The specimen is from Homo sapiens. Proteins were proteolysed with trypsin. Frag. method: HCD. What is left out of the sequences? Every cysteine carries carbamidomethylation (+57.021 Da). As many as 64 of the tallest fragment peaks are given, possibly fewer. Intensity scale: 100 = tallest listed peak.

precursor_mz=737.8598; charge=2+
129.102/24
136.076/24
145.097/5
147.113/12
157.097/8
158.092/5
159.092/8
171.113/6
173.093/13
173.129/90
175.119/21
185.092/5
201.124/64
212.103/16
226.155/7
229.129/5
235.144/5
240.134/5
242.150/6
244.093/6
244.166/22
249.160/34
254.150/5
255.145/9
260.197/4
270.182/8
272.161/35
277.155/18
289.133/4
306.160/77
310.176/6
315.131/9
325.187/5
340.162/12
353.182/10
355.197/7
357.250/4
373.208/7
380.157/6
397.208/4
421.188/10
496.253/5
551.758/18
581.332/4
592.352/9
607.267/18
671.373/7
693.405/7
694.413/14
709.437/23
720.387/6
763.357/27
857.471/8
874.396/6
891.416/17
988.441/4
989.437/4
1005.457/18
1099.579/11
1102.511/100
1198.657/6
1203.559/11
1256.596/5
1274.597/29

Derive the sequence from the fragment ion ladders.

The precursor m/z of 737.8598 at charge 2+ translates to a neutral mass of 1473.705 Da.

y ions read from the C-terminal end; the starting point is water plus a proton (19.018):
y1 175.119: +156.101 = R
y2 306.160: +131.041 = M
y3 421.188: +115.028 = D
y4 607.267: +186.079 = W
y ion 763.357: +156.090 = possibly R, or G + V
y ion 891.416: +128.059 = Q
y ion 1005.457: +114.041 = N
y ion 1102.511: +97.054 = P
y ion 1203.559: +101.048 = T
y ion 1274.597: +71.038 = A
Whole peptide (MH+) minus the last y ion: 200.12 = possibly L/I + S, or T + V

b-ion ladder, read starting at the N-terminus, from a single proton (1.007):
b2 201.124: +200.117 = possibly L/I + S, or T + V
b3 272.161: +71.037 = A
b4 373.208: +101.047 = T

What the steps support is [200.117]ATPNQ[156.090]WDMR; they leave the rest open.

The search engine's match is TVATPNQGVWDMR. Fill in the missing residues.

Gap 200.117 -> TV (200.116)
Gap 156.090 -> GV (156.090)
Peptide mass: 1473.703 Da (calculated).

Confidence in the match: near certain, 99%
Peak assignments: 175.12 = y1, 306.16 = y2, 421.19 = y3, 607.27 = y4, 763.36 = y6, 891.42 = y7, 1005.46 = y8, 1102.51 = y9, 551.76 = y9^2, 1203.56 = y10, 1274.60 = y11, 201.12 = b2, 272.16 = b3, 373.21 = b4, 158.09 = y1-NH3, 289.13 = y2-NH3, 874.40 = y7-NH3, 988.44 = y8-NH3, 1256.60 = y11-H2O, 254.15 = b3-H2O, 355.20 = b4-H2O, 173.13 = a2, 244.17 = a3, 129.10 = GV-CO internal, 145.10 = AT-CO internal, 157.10 = GV internal, 171.11 = VA internal, 173.09 = AT internal, 212.10 = PN internal, 340.16 = PNQ internal, 496.25 = PNQGV internal, 159.09 = imm(W), 989.44 = y8-NH3 M+1